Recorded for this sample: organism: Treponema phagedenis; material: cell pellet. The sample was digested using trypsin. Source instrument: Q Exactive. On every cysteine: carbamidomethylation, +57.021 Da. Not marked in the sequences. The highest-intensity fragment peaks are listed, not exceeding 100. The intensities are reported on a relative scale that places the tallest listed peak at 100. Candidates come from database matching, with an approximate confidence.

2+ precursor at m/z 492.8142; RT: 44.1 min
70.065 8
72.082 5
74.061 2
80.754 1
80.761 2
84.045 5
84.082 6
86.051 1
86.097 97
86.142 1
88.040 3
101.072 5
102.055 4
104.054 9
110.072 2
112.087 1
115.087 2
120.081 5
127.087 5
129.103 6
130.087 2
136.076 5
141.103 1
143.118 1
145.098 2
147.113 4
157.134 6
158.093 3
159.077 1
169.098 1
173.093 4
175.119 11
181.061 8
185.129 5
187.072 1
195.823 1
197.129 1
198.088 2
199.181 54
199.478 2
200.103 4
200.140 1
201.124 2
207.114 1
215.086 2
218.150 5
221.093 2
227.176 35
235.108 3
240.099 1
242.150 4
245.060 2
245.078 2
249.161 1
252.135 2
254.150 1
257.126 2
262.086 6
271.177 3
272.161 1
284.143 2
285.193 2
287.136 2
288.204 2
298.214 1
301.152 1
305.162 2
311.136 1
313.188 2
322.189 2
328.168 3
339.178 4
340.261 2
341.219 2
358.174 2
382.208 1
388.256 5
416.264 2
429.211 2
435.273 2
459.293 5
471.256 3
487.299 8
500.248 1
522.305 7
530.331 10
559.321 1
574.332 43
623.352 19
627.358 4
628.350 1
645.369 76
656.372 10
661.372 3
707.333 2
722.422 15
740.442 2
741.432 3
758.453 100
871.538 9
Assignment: LLLASAQIR
Probability correct: 99%
Mods: none; Chemical formula: C44H81N13O12; Monoisotopic mass: 983.6128 Da; Precursor mass error: +1.1 ppm; Matched intensity: 67%; Bonds covered: 8 of 8; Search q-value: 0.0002; Precursor neutral mass: 983.614 Da; Order not fixed by the main ion series: none
Peak annotations: 84.045 (immonium Q-NH3) | 86.097 (immonium L/I) | 101.072 (immonium Q) | 112.087 (immonium R-NH3) | 157.134 (int. LA-CO) | 158.093 (y1-NH3) | 159.077 (int. AS) | 175.119 (y1) | 185.129 (int. LA) | 199.181 (a2) | 200.103 (int. AQ) | 227.176 (b2) | 242.150 (int. QI) | 254.150 (int. LAS-H2O) | 271.177 (y2-NH3) | 272.161 (int. LAS) | 287.136 (int. SAQ) | 288.204 (y2) | 298.214 (int. LLA) | 313.188 (int. AQI) | 340.261 (b3) | 358.174 (int. ASAQ) | 416.264 (y3) | 487.299 (y4) | 574.332 (y5) | 627.358 (y6-H2O) | 645.369 (y6) | 740.442 (y7-H2O) | 741.432 (y7-NH3) | 758.453 (y7) | 871.538 (y8)
Probable second peptide in the scan: TAQQAADEMAAGLAK (3+, m/z 492.58): 147.113 (y1) | 173.093 (b2) | 218.150 (y2) | 301.152 (b3) | 388.256 (y4) | 429.211 (b4) | 459.293 (y5) | 500.248 (b5) | 530.331 (y6) | 661.372 (y7)